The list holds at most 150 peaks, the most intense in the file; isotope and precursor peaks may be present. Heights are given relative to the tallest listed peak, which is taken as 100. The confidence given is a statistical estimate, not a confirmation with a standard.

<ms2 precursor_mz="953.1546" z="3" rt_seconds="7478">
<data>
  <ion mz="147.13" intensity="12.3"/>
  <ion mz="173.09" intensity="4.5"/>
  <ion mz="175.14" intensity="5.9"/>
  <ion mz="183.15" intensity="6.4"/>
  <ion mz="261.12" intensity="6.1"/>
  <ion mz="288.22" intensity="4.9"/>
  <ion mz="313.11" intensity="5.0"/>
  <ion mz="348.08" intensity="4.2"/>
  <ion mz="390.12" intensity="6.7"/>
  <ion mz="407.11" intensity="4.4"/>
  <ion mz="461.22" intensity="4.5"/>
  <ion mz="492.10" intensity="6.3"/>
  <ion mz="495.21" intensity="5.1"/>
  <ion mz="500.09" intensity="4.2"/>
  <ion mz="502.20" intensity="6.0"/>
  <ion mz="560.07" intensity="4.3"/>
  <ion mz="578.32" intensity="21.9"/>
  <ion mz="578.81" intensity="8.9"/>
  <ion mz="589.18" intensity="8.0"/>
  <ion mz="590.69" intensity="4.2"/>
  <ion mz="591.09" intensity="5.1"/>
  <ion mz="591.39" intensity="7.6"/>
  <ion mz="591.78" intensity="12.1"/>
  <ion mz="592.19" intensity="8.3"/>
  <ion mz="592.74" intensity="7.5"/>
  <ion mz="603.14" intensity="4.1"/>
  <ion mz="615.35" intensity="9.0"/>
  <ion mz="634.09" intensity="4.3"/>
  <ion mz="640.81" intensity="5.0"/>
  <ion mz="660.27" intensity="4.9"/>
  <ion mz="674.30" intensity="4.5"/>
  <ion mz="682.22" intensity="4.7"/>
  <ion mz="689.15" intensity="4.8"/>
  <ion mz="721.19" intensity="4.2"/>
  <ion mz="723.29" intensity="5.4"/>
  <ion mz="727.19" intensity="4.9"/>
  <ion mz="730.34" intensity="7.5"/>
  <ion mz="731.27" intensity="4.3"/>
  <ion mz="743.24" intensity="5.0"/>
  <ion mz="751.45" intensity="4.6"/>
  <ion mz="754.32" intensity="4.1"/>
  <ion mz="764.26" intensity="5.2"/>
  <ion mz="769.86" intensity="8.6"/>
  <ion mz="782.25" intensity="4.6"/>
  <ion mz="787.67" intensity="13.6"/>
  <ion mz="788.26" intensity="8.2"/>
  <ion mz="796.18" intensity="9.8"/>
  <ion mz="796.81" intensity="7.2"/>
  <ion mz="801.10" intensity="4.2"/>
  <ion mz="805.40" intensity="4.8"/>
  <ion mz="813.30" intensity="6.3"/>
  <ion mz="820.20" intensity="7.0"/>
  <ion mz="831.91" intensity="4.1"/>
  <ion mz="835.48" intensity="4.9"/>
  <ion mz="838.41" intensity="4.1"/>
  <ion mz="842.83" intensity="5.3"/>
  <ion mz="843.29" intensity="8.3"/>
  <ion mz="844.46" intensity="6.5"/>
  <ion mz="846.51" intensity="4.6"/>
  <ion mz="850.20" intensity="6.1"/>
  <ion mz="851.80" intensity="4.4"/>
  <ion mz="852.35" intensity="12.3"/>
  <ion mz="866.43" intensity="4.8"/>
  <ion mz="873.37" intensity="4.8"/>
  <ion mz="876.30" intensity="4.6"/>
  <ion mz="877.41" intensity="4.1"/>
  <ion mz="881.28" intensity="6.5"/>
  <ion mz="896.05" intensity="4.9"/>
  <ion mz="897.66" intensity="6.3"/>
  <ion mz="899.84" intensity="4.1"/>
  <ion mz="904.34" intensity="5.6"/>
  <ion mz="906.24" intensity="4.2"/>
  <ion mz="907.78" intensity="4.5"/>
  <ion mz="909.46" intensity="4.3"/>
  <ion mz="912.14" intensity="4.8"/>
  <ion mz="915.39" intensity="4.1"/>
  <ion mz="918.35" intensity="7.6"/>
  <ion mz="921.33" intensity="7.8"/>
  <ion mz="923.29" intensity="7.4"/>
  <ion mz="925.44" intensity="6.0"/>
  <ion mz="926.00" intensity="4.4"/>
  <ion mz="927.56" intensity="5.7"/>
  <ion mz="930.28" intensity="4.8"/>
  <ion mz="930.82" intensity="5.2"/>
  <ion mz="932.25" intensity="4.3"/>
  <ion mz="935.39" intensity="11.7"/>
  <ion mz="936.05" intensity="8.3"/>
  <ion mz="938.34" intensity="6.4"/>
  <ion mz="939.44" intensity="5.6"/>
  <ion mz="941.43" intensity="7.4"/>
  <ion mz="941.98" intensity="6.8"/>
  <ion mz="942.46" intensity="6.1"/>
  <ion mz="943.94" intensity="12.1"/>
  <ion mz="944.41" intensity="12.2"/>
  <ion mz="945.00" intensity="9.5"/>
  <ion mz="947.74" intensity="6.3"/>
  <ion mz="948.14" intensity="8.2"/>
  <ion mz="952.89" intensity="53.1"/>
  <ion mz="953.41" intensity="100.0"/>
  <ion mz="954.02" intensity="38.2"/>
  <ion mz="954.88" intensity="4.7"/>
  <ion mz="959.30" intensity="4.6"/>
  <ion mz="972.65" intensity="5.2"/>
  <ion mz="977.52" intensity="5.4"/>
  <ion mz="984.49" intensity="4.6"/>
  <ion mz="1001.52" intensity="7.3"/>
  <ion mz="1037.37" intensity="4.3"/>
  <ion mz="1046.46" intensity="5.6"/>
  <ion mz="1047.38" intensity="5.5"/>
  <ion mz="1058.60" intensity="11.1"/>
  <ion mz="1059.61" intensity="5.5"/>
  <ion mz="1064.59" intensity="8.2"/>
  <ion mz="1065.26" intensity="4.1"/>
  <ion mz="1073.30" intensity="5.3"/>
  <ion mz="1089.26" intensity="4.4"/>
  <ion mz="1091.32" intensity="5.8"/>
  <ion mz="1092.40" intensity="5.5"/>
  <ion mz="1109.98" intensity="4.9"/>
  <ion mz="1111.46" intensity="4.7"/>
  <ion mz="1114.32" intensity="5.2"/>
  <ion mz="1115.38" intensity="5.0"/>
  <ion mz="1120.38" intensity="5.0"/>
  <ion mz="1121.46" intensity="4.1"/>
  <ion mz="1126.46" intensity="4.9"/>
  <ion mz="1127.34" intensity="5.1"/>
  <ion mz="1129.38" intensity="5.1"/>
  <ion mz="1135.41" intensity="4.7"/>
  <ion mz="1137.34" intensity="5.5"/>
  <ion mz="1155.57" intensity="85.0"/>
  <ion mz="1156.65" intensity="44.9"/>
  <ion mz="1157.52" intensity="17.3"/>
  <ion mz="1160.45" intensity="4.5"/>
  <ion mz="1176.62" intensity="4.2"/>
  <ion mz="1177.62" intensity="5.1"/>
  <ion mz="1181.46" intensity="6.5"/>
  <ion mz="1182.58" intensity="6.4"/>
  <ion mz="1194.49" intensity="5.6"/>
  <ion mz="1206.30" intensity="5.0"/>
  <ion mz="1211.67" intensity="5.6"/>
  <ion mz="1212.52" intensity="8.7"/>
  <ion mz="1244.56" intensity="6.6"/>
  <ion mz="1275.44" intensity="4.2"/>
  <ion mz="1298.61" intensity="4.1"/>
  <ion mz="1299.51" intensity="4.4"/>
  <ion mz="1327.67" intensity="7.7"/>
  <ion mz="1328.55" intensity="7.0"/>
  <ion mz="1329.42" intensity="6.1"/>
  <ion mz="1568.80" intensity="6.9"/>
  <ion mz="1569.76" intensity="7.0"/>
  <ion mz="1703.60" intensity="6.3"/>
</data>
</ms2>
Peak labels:
m/z 1155.57: y11
m/z 1156.65: y11 M+1
m/z 578.32: y11^2
m/z 787.67: b14^2
m/z 852.35: b15^2
m/z 944.41: y8
m/z 935.39: a9
m/z 1058.60: y10
m/z 615.35: y5
m/z 1064.59: b20^2 or b10
m/z 948.14: y17^2
m/z 589.18: b5
m/z 730.34: y6
m/z 1001.52: y9
m/z 183.15: a2
m/z 502.20: y4
m/z 175.14: y1
m/z 1211.67: b11
m/z 1059.61: y10 M+1
m/z 288.22: y2
m/z 660.27: b6
m/z 876.30: b8
m/z 731.27: y6 M+1
m/z 348.08: b3
m/z 1298.61: b12
Assignment: PLHQLATDSTFSM(+15.99)EQPGGTLDLTLIR
Confidence: 99%
Calculated monoisotopic mass: 2856.4328 Da | Mass error: +3.2 ppm | Explained intensity: 26% | Bonds covered: 17 of 25 | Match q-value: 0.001 | Protein's organism: Mus musculus | Measured neutral mass: 2856.442 Da | Order taken from the database: P1-H3, Q4-L5, T7-D8, T10-F11, M13-E14, T19-L20, T23-L24

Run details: Sample organism: Mus musculus. The protease used was trypsin. Instrument: Orbitrap Fusion Lumos (fragmentation by HCD). MS2 resolution: low (0.5 m/z tolerance).